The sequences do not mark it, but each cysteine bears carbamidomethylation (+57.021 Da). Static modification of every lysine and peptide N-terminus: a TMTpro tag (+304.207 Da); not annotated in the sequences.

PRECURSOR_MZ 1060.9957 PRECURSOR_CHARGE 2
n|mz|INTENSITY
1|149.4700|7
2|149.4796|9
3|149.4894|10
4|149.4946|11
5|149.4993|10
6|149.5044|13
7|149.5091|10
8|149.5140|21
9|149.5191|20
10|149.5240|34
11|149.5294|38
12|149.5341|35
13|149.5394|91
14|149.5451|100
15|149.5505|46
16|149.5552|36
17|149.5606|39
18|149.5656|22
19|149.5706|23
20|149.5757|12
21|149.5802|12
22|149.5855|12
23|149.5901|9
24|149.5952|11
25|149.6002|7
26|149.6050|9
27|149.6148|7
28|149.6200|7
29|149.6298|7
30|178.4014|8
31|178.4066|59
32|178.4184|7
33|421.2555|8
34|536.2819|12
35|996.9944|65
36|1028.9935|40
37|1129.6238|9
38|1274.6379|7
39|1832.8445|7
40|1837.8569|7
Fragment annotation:
y3	421.26
y4	536.28
y11-CH4SO	1274.64
precursor-CH4SO^2	1028.99
Match: SEM[Oxidation]DEM[Oxidation]AVQLDDVFR
How sure: 60%
Close rivals: -

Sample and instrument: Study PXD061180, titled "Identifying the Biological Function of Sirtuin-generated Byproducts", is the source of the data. This sample is of Homo sapiens origin. Sample details: strain: HCT116; material: cell lysate; extract: soluble fraction after 48-58 °C heat gradient; multiplexed treatments: water control, O-acetyl-ADP-ribose, ADP-ribose, nicotinamide, NAD, AMP (1 mM each). Cleaved with trypsin. Run on Orbitrap Fusion Lumos, fragmented with HCD.